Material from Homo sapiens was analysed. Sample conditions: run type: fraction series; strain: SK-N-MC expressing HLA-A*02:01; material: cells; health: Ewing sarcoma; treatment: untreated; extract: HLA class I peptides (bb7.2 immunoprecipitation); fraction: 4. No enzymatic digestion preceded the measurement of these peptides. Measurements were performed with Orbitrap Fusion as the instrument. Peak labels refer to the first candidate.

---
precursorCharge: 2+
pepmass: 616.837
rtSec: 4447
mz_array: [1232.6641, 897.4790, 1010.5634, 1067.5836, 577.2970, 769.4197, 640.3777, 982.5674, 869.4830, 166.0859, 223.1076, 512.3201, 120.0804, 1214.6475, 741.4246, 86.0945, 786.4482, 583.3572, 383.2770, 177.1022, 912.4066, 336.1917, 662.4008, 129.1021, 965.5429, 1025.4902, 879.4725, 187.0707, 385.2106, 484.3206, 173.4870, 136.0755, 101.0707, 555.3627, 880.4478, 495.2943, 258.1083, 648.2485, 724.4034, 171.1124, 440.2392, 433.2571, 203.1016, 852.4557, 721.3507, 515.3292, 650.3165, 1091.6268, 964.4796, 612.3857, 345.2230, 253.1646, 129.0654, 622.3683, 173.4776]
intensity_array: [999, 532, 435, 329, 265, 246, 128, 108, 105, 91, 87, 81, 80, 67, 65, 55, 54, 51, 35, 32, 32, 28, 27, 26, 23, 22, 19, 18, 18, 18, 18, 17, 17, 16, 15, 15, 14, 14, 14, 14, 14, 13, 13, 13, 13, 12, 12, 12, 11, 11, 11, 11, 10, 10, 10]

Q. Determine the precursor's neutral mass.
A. That works out to 1231.659 Da: (m/z − 1.00728) × 2.

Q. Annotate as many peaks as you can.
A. immonium L/I 86.0945, immonium Q 101.0707, immonium F 120.0804, internal AG 129.0654, y1+ 166.0859, internal LG 171.1124, internal GE 187.0707, y2+ 223.1076, b2-NH3+ 253.1646, internal EQ 258.1083, y3+ 336.1917, b3+ 383.2770, b7++ 385.2106, b8-H2O++ 440.2392, a4+ 484.3206, b4-NH3+ 495.2943, b4+ 512.3201, a5+ 555.3627, b5+ 583.3572, a6+ 612.3857, b6-H2O+ 622.3683, b6+ 640.3777, y6+ 650.3165, y7+ 721.3507, a7+ 741.4246, b7+ 769.4197, a8+ 869.4830, b8-H2O+ 879.4725, b8-NH3+ 880.4478, b8+ 897.4790, a9+ 982.5674, b9+ 1010.5634, b10+ 1067.5836, precursor+ 1232.6641

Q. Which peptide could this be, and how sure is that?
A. RLIEAGEQLGF (prob. 99%)